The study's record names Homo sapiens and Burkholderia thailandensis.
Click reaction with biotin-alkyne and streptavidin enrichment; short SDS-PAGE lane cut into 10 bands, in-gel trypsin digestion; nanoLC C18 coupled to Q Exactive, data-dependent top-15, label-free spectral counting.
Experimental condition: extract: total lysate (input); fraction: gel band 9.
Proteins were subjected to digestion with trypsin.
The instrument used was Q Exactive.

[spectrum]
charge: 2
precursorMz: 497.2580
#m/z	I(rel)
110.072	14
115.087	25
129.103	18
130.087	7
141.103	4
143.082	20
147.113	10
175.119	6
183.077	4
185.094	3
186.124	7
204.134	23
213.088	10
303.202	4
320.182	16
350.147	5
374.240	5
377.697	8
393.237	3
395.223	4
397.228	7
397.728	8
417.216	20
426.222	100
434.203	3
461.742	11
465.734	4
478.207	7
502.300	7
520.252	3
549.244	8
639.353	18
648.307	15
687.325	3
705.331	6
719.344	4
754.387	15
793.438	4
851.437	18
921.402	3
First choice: AAPDHQAVGK
Match confidence: secure, 99%
Formula: C42H68N14O14
Error: -2.5 ppm
Explained intensity: 85%
Bonds covered: 9 of 9
From protein: Phosphatase NudJ (nudJ, A0AAW9CXW5)
Location: 160-169
Fragment annotation:
110.072: imm(H)
115.087: a2
129.103: y1-H2O
130.087: y1-NH3
143.082: b2
147.113: y1
185.094: int. PD-CO
186.124: y2-H2O
204.134: y2
213.088: int. PD
303.202: y3
320.182: y6++
350.147: int. PDH
374.240: y4
377.697: y7++
417.216: y8-H2O++
426.222: y8++
461.742: y9++
478.207: int. PDHQ
502.300: y5
549.244: int. PDHQA
639.353: y6
648.307: int. PDHQAV
754.387: y7
851.437: y8